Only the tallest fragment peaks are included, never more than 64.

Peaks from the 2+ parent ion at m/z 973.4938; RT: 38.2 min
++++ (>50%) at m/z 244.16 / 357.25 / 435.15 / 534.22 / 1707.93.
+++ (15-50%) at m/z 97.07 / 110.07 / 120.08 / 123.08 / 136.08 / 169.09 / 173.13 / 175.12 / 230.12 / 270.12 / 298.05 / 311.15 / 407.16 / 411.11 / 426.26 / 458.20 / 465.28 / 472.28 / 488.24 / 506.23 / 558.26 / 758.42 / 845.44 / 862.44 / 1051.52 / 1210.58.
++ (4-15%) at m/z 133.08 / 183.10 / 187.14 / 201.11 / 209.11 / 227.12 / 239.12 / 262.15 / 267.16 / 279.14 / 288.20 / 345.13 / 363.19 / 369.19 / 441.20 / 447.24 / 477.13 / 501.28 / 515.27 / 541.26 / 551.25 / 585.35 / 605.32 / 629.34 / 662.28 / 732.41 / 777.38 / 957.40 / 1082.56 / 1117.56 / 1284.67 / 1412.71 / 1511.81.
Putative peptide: SC[Trioxidation]PVVQSSQHLFLDLPK, probability 85%
Modified residues: trioxidation on C2
Molecular formula: C85H136N22O28S
Calculated monoisotopic mass: 1944.9615 Da
Precursor error: +5.9 ppm
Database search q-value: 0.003
Species: Homo sapiens
Precursor neutral mass: 1944.973 Da
Fragment ions:
110.07: imm H
120.08: imm F
244.16: y2
357.25: y3
407.16: a4
435.15: b4
472.28: y4
534.22: b5
585.35: y5
662.28: b6
1284.67: y11
1511.81: y13
1707.93: y15

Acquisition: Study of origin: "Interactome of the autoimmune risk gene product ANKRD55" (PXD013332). Biological source: Homo sapiens. Experimental condition: strain: HEK293; material: cells; genotype: overexpression of FLAG-ANKRD55 isoform 001; extract: total protein extract, FLAG immunoprecipitate; method: nanoLC-MS/MS, LTQ Orbitrap XL, DDA CID. Protein digestion was performed with trypsin. Which fragmentation method? CID.